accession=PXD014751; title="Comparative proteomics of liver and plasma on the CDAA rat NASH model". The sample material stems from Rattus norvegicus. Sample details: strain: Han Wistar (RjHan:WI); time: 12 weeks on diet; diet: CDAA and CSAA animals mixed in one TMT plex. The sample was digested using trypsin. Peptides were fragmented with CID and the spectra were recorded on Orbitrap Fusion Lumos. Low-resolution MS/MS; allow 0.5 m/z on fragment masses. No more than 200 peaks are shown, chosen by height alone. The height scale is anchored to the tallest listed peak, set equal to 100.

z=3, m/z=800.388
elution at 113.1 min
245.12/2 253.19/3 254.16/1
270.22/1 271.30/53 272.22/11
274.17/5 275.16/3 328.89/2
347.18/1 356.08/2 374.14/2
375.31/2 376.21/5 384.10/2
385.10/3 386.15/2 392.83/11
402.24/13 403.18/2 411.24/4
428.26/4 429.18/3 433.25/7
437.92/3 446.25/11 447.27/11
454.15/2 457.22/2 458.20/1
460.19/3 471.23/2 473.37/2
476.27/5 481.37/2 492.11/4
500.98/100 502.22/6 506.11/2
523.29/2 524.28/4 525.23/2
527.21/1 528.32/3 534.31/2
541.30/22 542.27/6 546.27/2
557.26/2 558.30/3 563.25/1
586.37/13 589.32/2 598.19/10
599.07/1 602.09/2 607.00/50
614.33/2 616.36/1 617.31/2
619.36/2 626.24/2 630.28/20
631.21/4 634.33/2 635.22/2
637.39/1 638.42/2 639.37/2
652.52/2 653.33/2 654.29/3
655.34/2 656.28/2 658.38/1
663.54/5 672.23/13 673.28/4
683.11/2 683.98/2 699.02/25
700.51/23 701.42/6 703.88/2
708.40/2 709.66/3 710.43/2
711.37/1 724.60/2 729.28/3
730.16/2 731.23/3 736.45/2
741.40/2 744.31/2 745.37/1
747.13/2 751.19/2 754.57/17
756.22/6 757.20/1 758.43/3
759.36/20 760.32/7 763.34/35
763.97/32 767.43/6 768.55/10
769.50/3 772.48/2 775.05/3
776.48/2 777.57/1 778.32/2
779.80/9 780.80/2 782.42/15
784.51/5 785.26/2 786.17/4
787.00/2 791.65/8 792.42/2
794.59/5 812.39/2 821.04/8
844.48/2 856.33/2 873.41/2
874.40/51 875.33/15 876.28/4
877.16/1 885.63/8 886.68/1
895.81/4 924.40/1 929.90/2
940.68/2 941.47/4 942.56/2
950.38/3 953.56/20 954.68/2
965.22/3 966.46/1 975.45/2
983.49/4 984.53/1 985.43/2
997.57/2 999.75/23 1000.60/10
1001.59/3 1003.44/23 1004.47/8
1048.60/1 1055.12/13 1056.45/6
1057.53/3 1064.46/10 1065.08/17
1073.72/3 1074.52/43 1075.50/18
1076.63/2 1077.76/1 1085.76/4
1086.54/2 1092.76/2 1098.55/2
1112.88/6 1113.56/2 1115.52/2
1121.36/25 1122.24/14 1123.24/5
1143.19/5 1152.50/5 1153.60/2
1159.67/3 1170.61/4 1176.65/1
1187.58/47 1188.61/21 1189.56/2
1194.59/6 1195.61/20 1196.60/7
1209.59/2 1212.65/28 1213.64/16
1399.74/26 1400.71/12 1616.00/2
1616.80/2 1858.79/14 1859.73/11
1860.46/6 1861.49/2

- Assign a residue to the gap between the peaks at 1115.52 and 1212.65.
  The peaks are 97.13 apart, matching proline (P) with residue mass 97.05.

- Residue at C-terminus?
  The residue is arginine (R).

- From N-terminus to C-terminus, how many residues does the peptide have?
  19 residues in total.

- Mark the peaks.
  272.22 y2 +PR, 428.26 y3 +R, 541.30 y4 +I, 271.30 y4++, 656.28 y5 +D, 784.51 y6 +Q, 392.83 y6++, 500.98 y8++ +SE, 1115.52 y9 +D, 558.30 y9++, 1212.65 y10 +P, 607.00 y10++, 663.54 y11++ +I, 699.02 y12++ +A, 763.34 y13++ +E, 821.04 y14++ +D, 999.75 y17++ +VEE, 402.24 b2 +(+229.16)-GD, 630.28 b4 +VE, 759.36 b5 +E, 874.40 b6 +D, 1003.44 b7 +E, 1074.52 b8 +A, 1187.58 b9 +I, 1399.74 b11 +PD, 700.51 b11++, 1858.79 b15, 929.90 b15++, 1064.46 b17++ +IR, 411.24 y3-NH3, 639.37 y5-NH3, 767.43 y6-NH3, 983.49 y8-NH3, 1194.59 y10-H2O, 1195.61 y10-NH3, 754.57 y13-H2O++, 985.43 b7-H2O, 403.18 b2 iso1, 542.27 y4 iso1, 631.21 b4 iso1, 760.32 b5 iso1, 875.33 b6 iso1, 984.53 y8-NH3 iso1, 1004.47 b7 iso1, 1075.50 b8 iso1, 1188.61 b9 iso1, 1196.60 y10-NH3 iso1, 1213.64 y10 iso1, 1400.71 b11 iso1, 1859.73 b15 iso1

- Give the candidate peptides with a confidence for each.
  1) (+229.16)-GDVEEDEAIPDSEQDIRPR: 99%

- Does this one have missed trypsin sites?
  No site was missed.

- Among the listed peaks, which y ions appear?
  y2, y3, y4, y5, y6, y8, y9, y10, y11, y12, y13, y14 and y17.